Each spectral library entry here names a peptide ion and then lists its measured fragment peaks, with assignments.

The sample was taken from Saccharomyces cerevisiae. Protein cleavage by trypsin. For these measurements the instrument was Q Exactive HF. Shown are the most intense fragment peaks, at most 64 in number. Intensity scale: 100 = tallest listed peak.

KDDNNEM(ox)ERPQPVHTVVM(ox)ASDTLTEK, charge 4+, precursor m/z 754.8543
213.086 16
226.119 16 b2-H2O
235.107 41
258.143 16 y2-H2O
260.196 54
263.102 42
276.155 15 y2
361.242 57
362.246 62
377.201 34 y3
392.144 32
393.147 38
394.149 42
475.183 36
476.185 78
477.187 100
490.284 19 y4
491.288 20
492.293 25
493.192 21
494.195 66
495.197 99
560.257 17
569.589 35 b14+++
576.273 13
580.286 13
581.937 12
587.932 12
588.270 21
588.596 29
589.267 39
590.271 60
591.345 25
591.593 18
594.276 14
597.267 50
603.271 47 b15+++
608.279 22
620.959 20
630.623 17
638.359 20
639.360 89
687.282 26 b11++
706.351 20 y6
710.352 15
718.339 16
736.377 83
737.364 42
739.105 12
739.355 14
771.354 20
776.840 16 b13-NH3++
785.348 61 b13++
793.389 37 y7
809.358 13 b21+++
821.877 17
853.879 24 b14++
864.424 47 y8
947.458 37 y9-CH4SO
1011.461 35 y9
1046.531 45 y10-CH4SO
1110.532 34 y10
1111.522 21
1209.595 12 y11
Posterior probability: 0.99

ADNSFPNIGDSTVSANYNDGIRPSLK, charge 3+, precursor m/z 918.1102
200.139 13 int(NI-CO)
202.082 20 int(NS)
212.102 98 int(PN)
228.134 11 int(NI)
230.076 13 int(DN)
257.140 13
271.107 13
285.134 30
288.202 16
289.117 19
299.098 21
301.113 19 b3
325.113 14
325.185 31 int(PNI)
331.139 9
343.123 24
351.092 21
352.124 17
369.102 16
370.135 59 b4-H2O
380.207 29
388.145 34 b4
398.216 11
403.160 23
419.153 9
444.281 27 y4
472.182 30
480.209 12
489.208 18
490.193 27
497.235 37 int(PNIGD)
507.219 11
517.202 18 b5-H2O
600.382 21 y5
642.393 10
675.343 9
717.865 10 y13++
767.384 10
770.486 97 y7
832.909 12
833.412 14
861.447 10 y16++
885.519 13 y8
913.551 18
947.465 21 y18++
988.468 33
999.560 28 y9
1004.008 13 y19++
1100.554 10 y21-H2O++
1101.045 20 y21-NH3++
1109.557 59 y21++
1162.621 26 y10
1222.569 13
1259.639 9 y11-NH3
1276.662 36 y11
1306.632 10
1337.706 44
1347.700 35 y12
1417.703 23 y13-NH3
1434.727 100 y13
1533.798 26 y14
1634.850 16 y15
1721.878 26 y16
1893.927 28 y18
Posterior probability: 0.99

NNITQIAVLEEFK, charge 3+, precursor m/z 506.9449
110.071 13
112.112 26
113.059 13
115.075 6
119.049 6
120.080 47 immonium F
123.080 7
129.102 100 y1-H2O
130.065 5
130.086 18 y1-NH3
133.085 39
136.075 43
139.075 6
143.117 12
147.112 27 y1
159.091 6
169.085 14
171.113 6
173.128 7
175.119 23
183.148 19
185.091 25
185.164 7
193.097 12
195.075 23
201.123 13
212.066 6 b2-NH3
213.086 93
213.159 7
215.138 5
221.091 6
225.195 21
226.118 15
229.092 29 b2
235.107 20
244.129 14
259.090 7
269.222 7
272.171 14
288.202 7
294.178 40 y2
298.176 25
326.168 28
338.011 6
342.176 21 b3
343.198 6 int(ITQ)
372.176 12 int(LEE)
405.211 6 y3-H2O
419.994 7
420.992 12
463.263 22
490.094 22
513.349 12
534.249 6 y4-H2O
552.261 13 y4
553.272 7 b5-H2O
573.261 23
628.372 13
665.346 26 y5
684.366 7 b6
686.350 23
764.412 15 y6
835.453 13 y7
842.500 5
Posterior probability: 0.99

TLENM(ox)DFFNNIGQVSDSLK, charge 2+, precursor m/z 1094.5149
173.128 4
175.118 5
181.059 3
186.087 4 int(GQ)
187.144 58 a2
198.087 5
215.138 28 b2
229.093 4 int(NN)
244.092 6 int(EN)
260.197 11 y2
262.084 14 int(NM(ox))
263.068 11 int(M(ox)D)
272.087 5 int(SDS-H2O)
285.155 4 int(NIG)
288.202 14
290.098 5 int(SDS)
342.175 3 int(NNI)
344.179 3 b3
347.227 30 y3
357.175 10 int(LEN)
373.115 15
377.110 16 int(NM(ox)D)
385.170 4
410.135 3 int(M(ox)DF)
413.206 3
458.226 4 b4
462.256 18 y4
471.117 5
474.252 3
487.211 3
488.142 18
489.133 4
502.244 4
506.156 4 int(ENM(ox)D)
507.151 3
513.267 3
531.272 4 y5-H2O
549.287 67 y5
574.254 3
593.252 3
605.260 5 b5
607.218 3
635.209 3
639.262 4
648.354 35 y6
685.251 3
703.260 5 b6-NH3
720.285 4 b6
739.328 3
759.382 5 y7-NH3
776.409 12 y7
803.345 4
815.419 4 y8-H2O
816.406 4 y8-NH3
833.435 100 y8
946.525 23 y9
1026.096 4
1060.558 20 y10
1157.582 12 y11-NH3
1174.604 37 y11
1304.631 4 y12-NH3
1321.674 39 y12
1468.737 10 y13
1583.782 10 y14
Posterior probability: 0.99

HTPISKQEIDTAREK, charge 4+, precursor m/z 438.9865
128.070 17
129.066 7
129.102 100 y1-H2O
130.086 20 y1-NH3
136.075 18
147.113 25 y1
157.097 6
166.097 17
169.133 6
171.113 7
173.128 12
175.118 23
181.097 8
183.149 16
185.165 4
189.123 7
194.092 7
195.088 13
195.112 5
196.144 7
197.128 24
198.124 7 int(SK-H2O)
209.092 10
211.118 8 a2
213.086 6
213.123 6
214.154 12
215.139 10
216.133 21 int(SK)
225.123 10
226.120 6
239.113 61 b2
240.134 7
244.165 4
275.112 8
298.174 6 int(PIS)
302.675 21 y5++
326.171 4
375.199 9
399.719 12
403.201 5
411.720 12
416.727 6 y7++
429.241 5
432.252 7 y3
449.250 9 b4
462.235 6
476.247 8
503.293 23 y4
518.272 9 b5-H2O
536.274 13
536.768 13 y9-NH3++
567.321 7
575.309 7
587.318 7 y5-NH3
591.271 9
604.339 33 y5
610.323 7
652.841 8 y11++
701.358 10 y6-H2O
704.356 6
719.366 42 y6
832.449 11 y7
961.494 10 y8
Posterior probability: 0.99

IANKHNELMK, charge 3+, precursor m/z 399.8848
83.061 5
84.045 14 immonium E-H2O
84.081 57 immonium K-NH3
86.097 100 immonium L/I
87.056 4 immonium N
88.039 3
95.060 3
101.071 4
101.107 3 immonium K
102.055 8 immonium E
104.053 4 immonium M
110.071 34 immonium H
112.087 3
116.071 3
120.081 3
125.071 4
126.091 2
128.071 4
129.102 52 y1-H2O
130.086 33 y1-NH3
136.076 20
141.066 2
143.117 4
147.113 34 y1
157.134 6 a2
158.092 3
173.128 6
175.119 17
183.150 3
185.164 5
187.144 2
209.092 4
212.104 2
223.156 5
226.117 8
231.124 6
234.145 3
244.165 5
246.181 2
249.160 3
251.150 6
252.109 3 int(HN)
268.166 2
271.150 4
278.154 4 y2
286.151 2
317.132 2
340.172 2
349.718 13
356.191 7
393.531 3
413.707 6
425.258 3
433.234 2
453.257 12
470.244 3
507.263 3 y8++
524.331 6
534.268 4 y9-NH3++
542.777 3 y9++
552.326 6
591.322 2
634.320 4 y5
771.379 7 y6
Posterior probability: 0.99